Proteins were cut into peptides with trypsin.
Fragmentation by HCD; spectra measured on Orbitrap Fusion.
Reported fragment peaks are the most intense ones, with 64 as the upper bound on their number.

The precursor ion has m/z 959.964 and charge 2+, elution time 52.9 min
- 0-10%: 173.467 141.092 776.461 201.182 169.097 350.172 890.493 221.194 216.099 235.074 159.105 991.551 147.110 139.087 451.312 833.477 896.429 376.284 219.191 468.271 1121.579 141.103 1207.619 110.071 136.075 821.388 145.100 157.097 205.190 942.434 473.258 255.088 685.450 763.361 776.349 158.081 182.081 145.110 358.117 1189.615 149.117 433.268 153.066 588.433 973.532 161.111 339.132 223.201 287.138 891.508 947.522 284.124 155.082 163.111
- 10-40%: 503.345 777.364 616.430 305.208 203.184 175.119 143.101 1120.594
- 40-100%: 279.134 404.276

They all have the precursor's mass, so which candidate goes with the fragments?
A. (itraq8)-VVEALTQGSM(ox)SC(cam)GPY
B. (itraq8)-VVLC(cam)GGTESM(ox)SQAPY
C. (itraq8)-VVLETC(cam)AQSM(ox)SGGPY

B, (itraq8)-VVLC(cam)GGTESM(ox)SQAPY. Match counts for b and y ions: 4 for A, 12 for B and 5 for C.

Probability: 99%
Assignments: imm Y (136.075), int(AP-CO) (141.103), int(AP) (169.097), y1 (182.081), int(SQ) (216.099), int(SM(ox)) (235.074), y2 (279.134), y3 (350.172), a1 (376.284), b1 (404.276), b2 (503.345), a3 (588.433), b3 (616.430), b4 (776.461), b5 (833.477), b6 (890.493), b7-H2O (973.532), b7 (991.551), b8 (1120.594), b9-H2O (1189.615), b9 (1207.619)